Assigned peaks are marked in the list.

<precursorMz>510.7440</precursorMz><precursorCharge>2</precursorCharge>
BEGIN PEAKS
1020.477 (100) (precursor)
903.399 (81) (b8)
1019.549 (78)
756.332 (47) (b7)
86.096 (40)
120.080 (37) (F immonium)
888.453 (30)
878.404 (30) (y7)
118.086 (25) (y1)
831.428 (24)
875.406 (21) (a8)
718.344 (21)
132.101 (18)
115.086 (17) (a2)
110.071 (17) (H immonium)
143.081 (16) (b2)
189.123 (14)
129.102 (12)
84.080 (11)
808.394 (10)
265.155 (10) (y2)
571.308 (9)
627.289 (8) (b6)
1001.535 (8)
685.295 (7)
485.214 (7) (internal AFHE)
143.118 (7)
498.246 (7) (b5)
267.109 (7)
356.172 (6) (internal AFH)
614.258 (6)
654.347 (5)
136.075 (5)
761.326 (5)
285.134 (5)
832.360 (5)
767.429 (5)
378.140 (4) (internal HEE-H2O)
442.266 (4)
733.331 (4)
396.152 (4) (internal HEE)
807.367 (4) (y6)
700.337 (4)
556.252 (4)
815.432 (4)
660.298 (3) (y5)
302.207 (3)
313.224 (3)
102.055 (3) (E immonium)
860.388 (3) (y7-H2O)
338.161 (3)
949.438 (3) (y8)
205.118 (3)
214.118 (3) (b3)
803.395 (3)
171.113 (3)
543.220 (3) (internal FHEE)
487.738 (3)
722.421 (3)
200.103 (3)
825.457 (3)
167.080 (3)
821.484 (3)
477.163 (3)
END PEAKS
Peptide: AAAFHEEFV
Confidence: 0.99
Error: +2.2 ppm
Explained intensity: 54%
Bond coverage: 8 of 8
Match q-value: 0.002
Taxon: Homo sapiens
Neutral mass: 1019.473 Da
Order not fixed by the main ion series: none

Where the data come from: The sample was sourced from Homo sapiens. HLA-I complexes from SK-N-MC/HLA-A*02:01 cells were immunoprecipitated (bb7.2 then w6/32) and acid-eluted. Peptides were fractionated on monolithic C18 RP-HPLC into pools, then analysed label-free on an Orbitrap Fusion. The sample: run type: fraction series; strain: SK-N-MC expressing HLA-A*02:01; material: cells; health: Ewing sarcoma; treatment: untreated; extract: HLA class I peptides (bb7.2 immunoprecipitation); fraction: 10. The spectra come from peptides that were not subjected to protease digestion. The instrument used was Orbitrap Fusion.